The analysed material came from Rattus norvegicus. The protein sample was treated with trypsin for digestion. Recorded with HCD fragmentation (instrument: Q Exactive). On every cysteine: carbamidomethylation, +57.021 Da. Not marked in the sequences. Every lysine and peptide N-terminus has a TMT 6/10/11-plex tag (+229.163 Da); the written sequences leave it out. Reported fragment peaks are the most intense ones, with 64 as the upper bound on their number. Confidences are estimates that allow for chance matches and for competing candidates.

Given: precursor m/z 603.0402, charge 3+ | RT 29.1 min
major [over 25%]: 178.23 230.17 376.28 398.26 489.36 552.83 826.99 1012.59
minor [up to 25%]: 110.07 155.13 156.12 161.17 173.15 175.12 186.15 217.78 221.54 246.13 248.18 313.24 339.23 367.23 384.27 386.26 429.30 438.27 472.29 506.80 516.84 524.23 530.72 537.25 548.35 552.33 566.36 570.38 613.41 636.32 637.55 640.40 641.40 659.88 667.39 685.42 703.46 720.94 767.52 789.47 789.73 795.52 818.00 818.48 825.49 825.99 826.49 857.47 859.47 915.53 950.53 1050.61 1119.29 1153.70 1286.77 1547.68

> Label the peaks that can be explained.
| m/z | ion |
|---|---|
| 376.28 | y1 |
| 489.36 | y2 |
| 703.46 | y4 |
| 818.48 | y5 |
| 915.53 | y6 |
| 1012.59 | y7 |
| 506.80 | y7 2+ |
| 685.42 | y8 2+ |
| 720.94 | y9 2+ |
| 367.23 | b1 |
| 438.27 | b2 |
| 795.52 | b3 |
| 398.26 | b3 2+ |
| 552.83 | b6 2+ |
| 659.88 | b8 2+ |
| 339.23 | a1 |
| 767.52 | a3 |
| 429.30 | int(AK) |
| 524.23 | int(PPDVD) |
| 110.07 | Imm-H |
| 230.17 | cleaved tag |

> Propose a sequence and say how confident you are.
HAKPPDVDLK (very high)

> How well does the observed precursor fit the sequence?
m/z calculated: 603.0397. Resulting error: +0.9 ppm.

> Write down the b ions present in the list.
b1, b2, b3, b6 and b8.

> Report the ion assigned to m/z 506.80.
You are looking at y7 2+ at m/z 506.80, which corresponds to the last 7 residues (PPDVDLK), charge 2+.

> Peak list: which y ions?
y1, y2, y4, y5, y6, y7, y8 and y9.